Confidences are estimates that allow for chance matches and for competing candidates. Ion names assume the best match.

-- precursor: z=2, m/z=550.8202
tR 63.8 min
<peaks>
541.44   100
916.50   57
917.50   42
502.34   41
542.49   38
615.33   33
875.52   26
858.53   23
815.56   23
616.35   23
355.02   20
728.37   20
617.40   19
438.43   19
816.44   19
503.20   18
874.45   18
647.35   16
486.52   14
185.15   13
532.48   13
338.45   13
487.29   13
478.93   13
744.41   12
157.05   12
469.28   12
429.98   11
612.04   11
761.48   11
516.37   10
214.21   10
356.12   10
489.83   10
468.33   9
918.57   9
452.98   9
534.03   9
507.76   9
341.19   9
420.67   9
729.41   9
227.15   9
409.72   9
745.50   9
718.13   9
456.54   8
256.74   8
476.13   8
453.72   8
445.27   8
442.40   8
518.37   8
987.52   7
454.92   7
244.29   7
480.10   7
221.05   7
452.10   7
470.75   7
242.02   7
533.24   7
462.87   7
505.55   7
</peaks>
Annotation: 244.29 [y2], 445.27 [y5], 502.34 [y6], 615.33 [y7], 728.37 [y8], 815.56 [y9], 916.50 [y10], 185.15 [b2], 486.52 [b5], 227.15 [y2-NH3], 468.33 [b5-H2O], 157.05 [a2], 541.44 [precursor-H2O²⁺], 503.20 [y6+i], 729.41 [y8+i], 917.50 [y10+i]
Top candidate: AITSLLGGGSPK
P(correct): 99%
PTMs: none; Formula: C48H85N13O16; Calculated mass: 1099.6237 Da; Precursor mass error: +1.9 ppm; Cleavages seen: 7 of 11; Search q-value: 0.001; Protein's organism: Homo sapiens; Order not fixed by the main ion series: A1-I2, G8-S10, P11-K12

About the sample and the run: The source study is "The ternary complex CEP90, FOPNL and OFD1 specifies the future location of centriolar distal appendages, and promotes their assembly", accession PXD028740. The analysed material came from Homo sapiens. Sample details: strain: HEK293 Flp-In T-REx; material: centrosome-nucleus complexes; extract: streptavidin pull-down (BioID). Peptides were produced with trypsin as the protease. Instrument and fragmentation method: Orbitrap Fusion, CID. Low-resolution MS/MS; allow 0.5 m/z on fragment masses.